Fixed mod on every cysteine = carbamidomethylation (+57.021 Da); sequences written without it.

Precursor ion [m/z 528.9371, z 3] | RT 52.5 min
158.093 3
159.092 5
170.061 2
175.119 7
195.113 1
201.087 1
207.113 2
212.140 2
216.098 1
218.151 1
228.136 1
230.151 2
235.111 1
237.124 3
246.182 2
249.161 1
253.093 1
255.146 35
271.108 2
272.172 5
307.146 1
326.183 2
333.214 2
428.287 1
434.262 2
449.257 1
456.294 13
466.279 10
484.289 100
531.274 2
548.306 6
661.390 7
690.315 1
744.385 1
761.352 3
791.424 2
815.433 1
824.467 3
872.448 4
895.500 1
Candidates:
1) MKETAEAYLNTSVK (high, 90%)
Mods: none; Formula: C68H113N17O24S; Calculated monoisotopic mass: 1583.7865 Da; Matched intensity: 11%; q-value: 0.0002; Protein: Heat shock protein 70-5 (101742213, I6XKQ0); Residues the ladder does not order: M1-E6, V13-K14
Fragment annotation:
246.182 y2
333.214 y3
434.262 y4
548.306 y5
661.390 y6
895.500 y8
690.315 b6
761.352 b7
531.274 y5-NH3

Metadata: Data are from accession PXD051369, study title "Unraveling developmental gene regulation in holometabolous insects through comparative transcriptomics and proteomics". The sample material stems from Bombyx mori. Sample details: material: whole animal; time: pupa, day 3 post-pupation; stage: pupa. The proteins were cleaved with trypsin. MS instrument: Orbitrap Exploris 480 | fragmentation: HCD.